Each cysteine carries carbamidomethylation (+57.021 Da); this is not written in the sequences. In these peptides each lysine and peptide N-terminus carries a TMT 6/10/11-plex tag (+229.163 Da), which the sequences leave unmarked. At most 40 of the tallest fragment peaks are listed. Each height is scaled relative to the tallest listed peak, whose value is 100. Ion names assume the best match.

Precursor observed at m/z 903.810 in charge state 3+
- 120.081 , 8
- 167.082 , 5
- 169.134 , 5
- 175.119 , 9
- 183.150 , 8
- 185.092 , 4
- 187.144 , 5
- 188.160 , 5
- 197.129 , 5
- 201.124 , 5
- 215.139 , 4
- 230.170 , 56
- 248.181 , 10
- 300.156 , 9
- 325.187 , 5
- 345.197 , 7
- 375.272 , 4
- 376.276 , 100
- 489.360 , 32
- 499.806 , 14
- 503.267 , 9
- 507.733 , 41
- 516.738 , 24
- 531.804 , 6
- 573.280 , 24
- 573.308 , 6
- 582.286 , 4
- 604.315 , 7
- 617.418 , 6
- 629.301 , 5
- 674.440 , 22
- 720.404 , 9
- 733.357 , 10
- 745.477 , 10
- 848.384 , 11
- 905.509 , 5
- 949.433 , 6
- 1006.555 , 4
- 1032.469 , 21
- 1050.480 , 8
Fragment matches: y1 +K 376.276, y2 +I 489.360, y3 +Q 617.418, y4 +G 674.440, y5 +A 745.477, y6 +C 905.509, y7 +T 1006.555, b3 +SGE 503.267, b4 +T 604.315, b5 +E 733.357, b6 +D 848.384, b7 +T 949.433, b8 +T 1050.480, b8-H2O 1032.469, int. TI-CO 187.144, int. TI-H2O 197.129, int. TI 215.139, int. IAD 300.156, cleaved tag 230.170
Candidate: SGETEDTTIADLAVATCAGQIK
Estimated confidence: confident
Mods: only the fixed ones
Elemental formula: C108[13C]8H195N27[15N]2O42S
Monoisotopic mass: 2708.3944 Da
Neutral mass: 2708.408 Da
Residues the ladder does not order: S1-E3, I9-A15

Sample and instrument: Digestion protease: trypsin. Acquired on Q Exactive HF with HCD.